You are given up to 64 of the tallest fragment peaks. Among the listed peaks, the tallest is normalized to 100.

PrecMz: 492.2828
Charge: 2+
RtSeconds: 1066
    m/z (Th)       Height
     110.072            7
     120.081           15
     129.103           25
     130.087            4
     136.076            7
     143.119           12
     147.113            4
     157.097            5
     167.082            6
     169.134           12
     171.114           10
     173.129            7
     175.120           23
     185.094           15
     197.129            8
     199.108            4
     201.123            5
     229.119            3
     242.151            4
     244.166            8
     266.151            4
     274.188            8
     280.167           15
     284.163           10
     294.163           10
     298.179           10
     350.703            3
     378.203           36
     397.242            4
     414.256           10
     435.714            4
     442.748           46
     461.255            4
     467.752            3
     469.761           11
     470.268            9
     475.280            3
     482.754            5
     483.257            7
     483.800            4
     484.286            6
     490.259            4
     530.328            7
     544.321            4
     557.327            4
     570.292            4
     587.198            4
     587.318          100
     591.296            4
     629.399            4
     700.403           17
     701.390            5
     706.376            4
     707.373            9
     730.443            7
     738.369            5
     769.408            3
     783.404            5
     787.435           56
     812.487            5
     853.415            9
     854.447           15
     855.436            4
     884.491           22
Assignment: VPSLPSEVR (99%)
Modifications: none
Precursor mass error: +6.4 ppm
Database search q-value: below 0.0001
Organism: Acididesulfobacillus acetoxydans
Precursor neutral mass: 982.551 Da
Residues whose order the peaks leave open: S6-E7
Peak assignments: 587.318 (y5), 787.435 (y7), 442.748 (y8(2+)), 175.120 (y1), 884.491 (y8), 700.403 (y6), 185.094 (int(PS)), 280.167 (int(PSL-H2O)), 169.134 (a2), 284.163 (b3), 298.179 (int(PSL)), 294.163 (y5(2+)), 274.188 (y2), 197.129 (b2), 173.129 (int(SL-CO)), 167.082 (int(PS-H2O)), 157.097 (int(PS-CO)), 201.123 (int(SL)), 490.259 (y4), 266.151 (b3-H2O), 570.292 (y5-NH3), 397.242 (b4), 229.119 (int(EV)), 350.703 (y6(2+))

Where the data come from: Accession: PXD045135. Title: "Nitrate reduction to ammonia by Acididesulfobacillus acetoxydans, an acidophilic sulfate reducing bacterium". Species: Acididesulfobacillus acetoxydans. The sample: strain: DSM 29876; material: cells; medium: anoxic basal medium with glycerol and yeast extract; time: mid-exponential phase; treatment: nitrate as electron acceptor (20 mM nitrate). The digest was prepared with trypsin. Spectra were recorded on Orbitrap Exploris 480 using HCD fragmentation.